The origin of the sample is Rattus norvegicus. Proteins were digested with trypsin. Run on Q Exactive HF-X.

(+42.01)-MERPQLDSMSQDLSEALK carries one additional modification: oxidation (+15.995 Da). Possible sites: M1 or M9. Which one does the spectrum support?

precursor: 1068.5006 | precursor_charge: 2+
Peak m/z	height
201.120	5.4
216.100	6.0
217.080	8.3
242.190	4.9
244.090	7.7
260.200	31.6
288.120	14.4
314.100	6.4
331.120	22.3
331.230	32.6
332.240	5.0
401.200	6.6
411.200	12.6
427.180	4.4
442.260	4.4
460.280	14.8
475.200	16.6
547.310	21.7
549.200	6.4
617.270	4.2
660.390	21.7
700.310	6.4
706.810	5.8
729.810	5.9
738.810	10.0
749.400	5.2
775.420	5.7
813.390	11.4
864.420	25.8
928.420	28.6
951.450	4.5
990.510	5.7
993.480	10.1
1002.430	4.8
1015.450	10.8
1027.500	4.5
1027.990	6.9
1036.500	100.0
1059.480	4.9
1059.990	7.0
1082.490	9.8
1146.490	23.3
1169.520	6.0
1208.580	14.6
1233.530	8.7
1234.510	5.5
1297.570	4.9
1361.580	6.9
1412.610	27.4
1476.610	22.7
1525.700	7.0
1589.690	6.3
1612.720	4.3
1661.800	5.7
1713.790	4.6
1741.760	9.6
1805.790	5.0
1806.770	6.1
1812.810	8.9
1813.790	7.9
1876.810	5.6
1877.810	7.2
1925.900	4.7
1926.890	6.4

b3 at 475.200, b7 at 928.420 and y11 at 1208.580: consistent with M1, not with M9. The peptide is (+42.01)-M(+15.99)ERPQLDSMSQDLSEALK; the site is M1.

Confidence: 99%
Peak identities: 1036.500 = parent-CH4SO(2+), 331.230 = y3, 260.200 = y2, 928.420 = b7, 1412.610 = b12-CH4SO, 864.420 = b7-CH4SO, 1146.490 = b9, 1476.610 = b12, 660.390 = y6, 547.310 = y5, 475.200 = b3, 460.280 = y4, 1208.580 = y11, 288.120 = internal SEA, 411.200 = b3-CH4SO, 813.390 = b6, 1015.450 = b8, 738.810 = b12(2+), 1082.490 = b9-CH4SO, 1741.760 = b15-CH4SO, 1812.810 = b16-CH4SO, 1233.530 = b10, 217.080 = internal SE, 1877.810 = b16 M+1, 1525.700 = b13-CH4SO, 1059.990 = parent-NH3(2+), 1361.580 = b11, 401.200 = internal LSEA, 1926.890 = b17-CH4SO M+1, 700.310 = b5, 1589.690 = b13, 216.100 = internal SQ, 1169.520 = b10-CH4SO, 729.810 = b12-H2O(2+), 775.420 = y7, 1661.800 = y15, 990.510 = y9, 1876.810 = b16, 1805.790 = b15, 1059.480 = parent-H2O(2+), 1925.900 = b17-CH4SO, 951.450 = b8-CH4SO, 442.260 = y4-H2O, 1612.720 = b14-CH4SO, 617.270 = b10(2+)